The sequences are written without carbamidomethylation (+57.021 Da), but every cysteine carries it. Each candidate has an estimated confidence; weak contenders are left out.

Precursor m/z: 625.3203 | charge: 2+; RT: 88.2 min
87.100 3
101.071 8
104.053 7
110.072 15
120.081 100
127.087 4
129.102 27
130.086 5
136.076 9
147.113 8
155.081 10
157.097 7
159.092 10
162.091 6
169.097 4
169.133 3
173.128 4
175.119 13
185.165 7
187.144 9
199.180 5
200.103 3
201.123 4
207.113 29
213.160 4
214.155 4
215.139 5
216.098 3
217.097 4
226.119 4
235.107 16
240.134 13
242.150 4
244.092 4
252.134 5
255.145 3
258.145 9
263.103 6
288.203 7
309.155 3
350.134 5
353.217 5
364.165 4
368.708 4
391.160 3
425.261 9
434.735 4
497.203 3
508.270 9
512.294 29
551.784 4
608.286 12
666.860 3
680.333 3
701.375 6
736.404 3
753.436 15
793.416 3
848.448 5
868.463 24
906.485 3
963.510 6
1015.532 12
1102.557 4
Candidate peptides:
  FSFDQLSHLR	99%
Elemental formula: C57H84N16O16 | Theoretical neutral mass: 1248.6251 Da | Explained intensity: 61% | Backbone bonds with an ion: 8 of 9 | Protein match: Aldehyde dehydrogenase family 3 member A2 (aldh3a2b, A0A8C4D9H3) | Organism: Dicentrarchus labrax | Precursor neutral mass: 1248.626 Da
Annotation:
| m/z | ion |
|---|---|
| 101.071 | immonium Q |
| 110.072 | immonium H |
| 120.081 | immonium F |
| 173.128 | internal LS-CO |
| 175.119 | y1+ |
| 201.123 | internal LS |
| 207.113 | a2+ |
| 214.155 | internal QL-CO |
| 216.098 | internal DQ-CO |
| 217.097 | b2-H2O+ |
| 235.107 | b2+ |
| 242.150 | internal QL |
| 244.092 | internal DQ |
| 263.103 | internal FD |
| 288.203 | y2+ |
| 350.134 | internal SFD |
| 364.165 | b3-H2O+ |
| 368.708 | y6-NH3++ |
| 391.160 | internal FDQ |
| 425.261 | y3+ |
| 434.735 | y7++ |
| 497.203 | b4+ |
| 508.270 | y8++ |
| 512.294 | y4+ |
| 551.784 | y9++ |
| 736.404 | y6-NH3+ |
| 753.436 | y6+ |
| 868.463 | y7+ |
| 1015.532 | y8+ |
| 1102.557 | y9+ |

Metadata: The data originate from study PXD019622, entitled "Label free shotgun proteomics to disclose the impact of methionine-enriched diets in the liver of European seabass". The sample under study is from Dicentrarchus labrax. Experimental condition: material: liver; time: 85 days of feeding. Digestion was done with trypsin. Measured on Q Exactive.